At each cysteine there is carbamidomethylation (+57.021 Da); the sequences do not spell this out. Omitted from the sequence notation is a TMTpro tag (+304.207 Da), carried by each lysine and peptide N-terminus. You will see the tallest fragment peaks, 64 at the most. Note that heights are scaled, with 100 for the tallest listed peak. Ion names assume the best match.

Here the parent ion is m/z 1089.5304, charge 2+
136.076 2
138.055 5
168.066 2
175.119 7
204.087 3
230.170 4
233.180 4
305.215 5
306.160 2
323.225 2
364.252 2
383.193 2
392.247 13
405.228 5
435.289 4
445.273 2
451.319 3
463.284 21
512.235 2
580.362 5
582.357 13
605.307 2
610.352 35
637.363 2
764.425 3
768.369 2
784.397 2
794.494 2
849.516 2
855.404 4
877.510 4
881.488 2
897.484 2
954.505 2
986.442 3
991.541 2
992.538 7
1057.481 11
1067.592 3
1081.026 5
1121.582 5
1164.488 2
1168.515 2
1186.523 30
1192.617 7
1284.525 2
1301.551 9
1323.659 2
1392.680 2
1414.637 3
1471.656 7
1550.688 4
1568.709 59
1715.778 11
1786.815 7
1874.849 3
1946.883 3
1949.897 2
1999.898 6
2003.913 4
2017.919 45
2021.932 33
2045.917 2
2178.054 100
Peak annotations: y1 = 175.119, y2 = 306.160, y3 = 405.228, y5 = 605.307, y6 = 768.369, y7 = 855.404, y8 = 986.442, y9 = 1057.481, y10 = 1186.523, y11 = 1301.551, y12 = 1414.637, y13 = 1471.656, y14 = 1568.709, y15 = 1715.778, y16 = 1786.815, b1 = 392.247, b2 = 463.284, b3 = 610.352, b5 = 764.425, b6 = 877.510, b7 = 992.538, b8 = 1121.582, b9 = 1192.617, b10 = 1323.659, y10-H2O = 1168.515, y11-NH3 = 1284.525, y14-H2O = 1550.688, b2-H2O = 445.273, b11-H2O = 1392.680, a1 = 364.252, a2 = 435.289, a3 = 582.357, a6 = 849.516, prec-NH3++ = 1081.026, prec = 2178.054, int(PGID) = 383.193, int(PGIDE) = 512.235, imm. Y = 136.076, tag ion = 305.215
Peptide: SAFPGIDEAMSYAEVMR
Est. probability: 99%
Calculated monoisotopic mass: 2177.0458 Da | Error: +0.2 ppm | Intensity explained: 74% | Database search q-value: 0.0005 | Organism: Rattus norvegicus | Observed mass: 2177.046 Da | Peptide ends: one end was not made by the enzyme

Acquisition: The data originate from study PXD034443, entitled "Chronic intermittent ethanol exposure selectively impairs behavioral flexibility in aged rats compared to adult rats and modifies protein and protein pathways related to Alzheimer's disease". Source species: Rattus norvegicus. Peptides were produced with trypsin as the protease. MS/MS acquired on Q Exactive HF.